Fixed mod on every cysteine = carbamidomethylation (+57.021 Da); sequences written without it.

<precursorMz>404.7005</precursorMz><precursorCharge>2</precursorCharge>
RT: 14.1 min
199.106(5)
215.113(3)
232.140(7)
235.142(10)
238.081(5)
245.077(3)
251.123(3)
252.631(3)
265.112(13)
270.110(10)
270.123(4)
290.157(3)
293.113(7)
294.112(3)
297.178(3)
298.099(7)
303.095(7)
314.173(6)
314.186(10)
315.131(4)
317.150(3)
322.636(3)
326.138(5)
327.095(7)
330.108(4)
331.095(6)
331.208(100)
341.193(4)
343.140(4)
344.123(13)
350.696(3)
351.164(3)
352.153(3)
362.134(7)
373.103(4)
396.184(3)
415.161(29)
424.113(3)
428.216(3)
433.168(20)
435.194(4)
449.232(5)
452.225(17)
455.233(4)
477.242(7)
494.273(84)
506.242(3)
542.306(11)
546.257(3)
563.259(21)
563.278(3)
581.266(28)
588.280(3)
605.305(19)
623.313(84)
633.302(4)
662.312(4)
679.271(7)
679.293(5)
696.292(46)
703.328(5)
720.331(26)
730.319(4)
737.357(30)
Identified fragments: 331.208 [y3], 623.313 [y5], 494.273 [y4], 737.357 [y6], 720.331 [y6-NH3], 605.305 [y5-H2O], 477.242 [y4-NH3], 293.113 [int EY], 232.140 [y2], 315.131 [b3], 215.113 [y2-NH3], 396.184 [precursor-NH3++]
Best match: ANEYVGR (99%)
PTMs: none
Monoisotopic mass: 807.3875 Da
Precursor error: -1.3 ppm
Matched intensity: 49%
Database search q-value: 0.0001
Measured neutral mass: 807.386 Da
Order not fixed by the main ion series: G6-R7

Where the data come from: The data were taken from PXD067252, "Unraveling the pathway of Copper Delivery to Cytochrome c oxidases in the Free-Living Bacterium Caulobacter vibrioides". The origin of the sample is Caulobacter vibrioides NA1000. Washed cell pellets lysed by pressure disruption with 0.01% SDS; FASP with DTT/iodoacetamide and overnight trypsin digestion; nanoElute C18 25 cm nano-LC coupled to timsTOF Pro, DDA-PASEF, Mascot search. Conditions of this sample: strain: NA1000; material: whole cells. Protease: trypsin. Instrument: timsTOF Pro.